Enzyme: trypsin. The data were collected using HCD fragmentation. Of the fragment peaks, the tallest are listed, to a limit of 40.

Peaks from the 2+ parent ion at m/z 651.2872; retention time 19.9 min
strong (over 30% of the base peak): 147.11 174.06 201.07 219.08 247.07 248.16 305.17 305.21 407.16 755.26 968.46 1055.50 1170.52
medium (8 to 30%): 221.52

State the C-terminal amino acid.
That is lysine (K).

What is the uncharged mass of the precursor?
1300.560 Da [(m/z − 1.00728) × 2].

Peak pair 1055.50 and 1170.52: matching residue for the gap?
The distance between the peaks is 115.02, which fits the residue mass of aspartate (D), 115.03.

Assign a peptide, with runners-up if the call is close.
MDSSNEYNITK
Probability: 99%
Also possible: none in contention

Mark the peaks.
{"y1": 147.11, "y2": 248.16, "y8": 968.46, "y9": 1055.50, "y10": 1170.52, "b2": 247.07, "a2": 219.08, "internal NEY": 407.16}

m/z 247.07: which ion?
m/z 247.07 is identified as b2, representing the first 2 residues (MD), charge 1+.